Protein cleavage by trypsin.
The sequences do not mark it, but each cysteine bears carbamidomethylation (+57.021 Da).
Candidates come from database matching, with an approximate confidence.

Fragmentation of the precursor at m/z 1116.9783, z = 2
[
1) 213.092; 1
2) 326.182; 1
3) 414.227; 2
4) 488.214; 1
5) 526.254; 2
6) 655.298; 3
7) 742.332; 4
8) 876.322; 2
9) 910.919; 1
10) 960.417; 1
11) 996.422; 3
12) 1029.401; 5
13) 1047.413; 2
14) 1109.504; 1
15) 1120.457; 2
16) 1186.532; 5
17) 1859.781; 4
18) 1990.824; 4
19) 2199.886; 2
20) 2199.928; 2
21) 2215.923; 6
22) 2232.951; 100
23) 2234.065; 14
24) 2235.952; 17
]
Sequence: ELMNGCDNLAPEFSEEAIGH (confidence 0.90)
Calculated monoisotopic mass: 2231.9463 Da; Bond coverage: 8 of 19; Neutral mass: 2231.942 Da; Peptide ends: one end was not made by the enzyme; Residues whose order the peaks leave open: E1-L2, G5-L9, A10-F13, E16-A17, I18-H20
Peak labels: 326.182 y3, 526.254 y5, 655.298 y6, 742.332 y7, 1186.532 y11, 1859.781 y17, 1990.824 y18, 488.214 b4, 1047.413 b9, 1029.401 b9-18, 2232.951 parent